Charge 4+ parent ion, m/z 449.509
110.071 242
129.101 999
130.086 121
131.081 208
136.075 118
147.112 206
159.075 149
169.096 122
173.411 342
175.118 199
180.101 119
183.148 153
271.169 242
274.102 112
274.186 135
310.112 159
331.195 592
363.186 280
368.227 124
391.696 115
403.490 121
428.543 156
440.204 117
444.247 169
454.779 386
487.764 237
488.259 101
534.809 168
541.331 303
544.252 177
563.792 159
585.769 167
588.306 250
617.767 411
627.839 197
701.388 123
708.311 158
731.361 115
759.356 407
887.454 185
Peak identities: y1-18 = 129.101, y3 = 331.195, b7 = 759.356, y9(2+) = 454.779, y5 = 541.331, y5(2+) = 271.169, y1 = 147.112, b12(2+) = 627.839, b8 = 887.454, b11(2+) = 563.792, a2 = 159.075, int(KPAA) = 368.227, y1-17 = 130.086, a7 = 731.361, b3 = 274.102
Potential peptides:
1. ADSRESLKPAAKPLPSK - 90%
Elemental formula: C78H135N23O25
Monoisotopic mass: 1793.9999 Da
Bonds covered: 7 of 16
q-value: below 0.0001
Protein match: Microtubule-associated protein 1B (MAP1B, P46821)
Protein positions: 539-555
Measured neutral mass: 1794.007 Da

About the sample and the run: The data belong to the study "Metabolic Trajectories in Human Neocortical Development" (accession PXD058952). Source organism: Homo sapiens. Peptides were generated by digestion with trypsin. Peptides were fragmented with HCD and the spectra were recorded on Orbitrap Fusion.